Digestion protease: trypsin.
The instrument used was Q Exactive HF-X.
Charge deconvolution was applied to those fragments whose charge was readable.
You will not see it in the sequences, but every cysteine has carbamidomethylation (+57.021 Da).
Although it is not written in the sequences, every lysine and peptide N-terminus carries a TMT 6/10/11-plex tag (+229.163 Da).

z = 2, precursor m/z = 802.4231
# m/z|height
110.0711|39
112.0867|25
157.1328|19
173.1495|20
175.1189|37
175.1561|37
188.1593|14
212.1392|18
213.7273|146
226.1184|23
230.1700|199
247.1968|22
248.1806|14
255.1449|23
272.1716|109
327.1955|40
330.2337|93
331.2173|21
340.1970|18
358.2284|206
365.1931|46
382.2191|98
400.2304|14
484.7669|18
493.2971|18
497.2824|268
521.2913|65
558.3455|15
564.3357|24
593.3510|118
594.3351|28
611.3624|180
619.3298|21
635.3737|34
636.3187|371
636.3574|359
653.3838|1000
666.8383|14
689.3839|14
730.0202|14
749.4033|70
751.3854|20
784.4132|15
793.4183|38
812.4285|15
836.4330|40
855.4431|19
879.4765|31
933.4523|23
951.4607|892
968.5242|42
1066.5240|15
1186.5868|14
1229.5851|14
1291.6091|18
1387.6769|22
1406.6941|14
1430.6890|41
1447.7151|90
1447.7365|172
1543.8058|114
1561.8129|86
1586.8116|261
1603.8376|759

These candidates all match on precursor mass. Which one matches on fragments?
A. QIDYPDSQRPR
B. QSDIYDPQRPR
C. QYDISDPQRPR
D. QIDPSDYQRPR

The peptide is QYDISDPQRPR (C). Ion matches (b and y): 6 for A, 8 for B, 14 for C and 4 for D.

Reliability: 0.98
Peak identities: [(653.3838, "y5"), (951.4607, "b6"), (1603.8376, "p"), (636.3187, "b3"), (636.3574, "y5-17"), (358.2284, "b1"), (230.1700, "whole tag"), (272.1716, "y2"), (382.2191, "int(PQR)"), (330.2337, "a1"), (749.4033, "b4"), (521.2913, "b2"), (968.5242, "y8"), (836.4330, "b5"), (327.1955, "y5^2+"), (793.4183, "p-18^2+"), (175.1189, "y1"), (112.0867, "Imm-R-17"), (255.1449, "y2-17"), (933.4523, "b6-18"), (226.1184, "int(PQ)"), (751.3854, "y6-17"), (855.4431, "y7"), (484.7669, "y8^2+"), (493.2971, "a2"), (1066.5240, "y9-17"), (666.8383, "b9^2+"), (1229.5851, "y10-17")]